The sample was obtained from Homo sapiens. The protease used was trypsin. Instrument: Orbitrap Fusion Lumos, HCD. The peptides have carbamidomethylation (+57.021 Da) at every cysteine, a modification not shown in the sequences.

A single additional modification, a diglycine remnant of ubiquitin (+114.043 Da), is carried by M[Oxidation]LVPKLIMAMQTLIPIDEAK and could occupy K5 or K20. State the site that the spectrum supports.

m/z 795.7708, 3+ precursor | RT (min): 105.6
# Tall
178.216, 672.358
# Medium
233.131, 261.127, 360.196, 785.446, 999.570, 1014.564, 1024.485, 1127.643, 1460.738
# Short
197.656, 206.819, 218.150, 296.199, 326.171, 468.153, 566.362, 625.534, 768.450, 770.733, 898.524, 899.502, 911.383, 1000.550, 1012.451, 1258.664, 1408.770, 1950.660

Agreement with y6 at 672.358, y9 at 999.570 and b9 at 1127.643 is found for K5 but not for K20. Site = K5; peptide = M[Oxidation]LVPK[GG]LIMAMQTLIPIDEAK.

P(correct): 99%
Fragment ions:
218.15: y2
233.13: a2
261.13: b2
296.20: b3-CH4SO
326.17: int PID
360.20: b3
672.36: y6
768.45: int PK[GG]LIMA
785.45: y7
898.52: y8
999.57: y9
1127.64: b9
1258.66: b10
1460.74: y13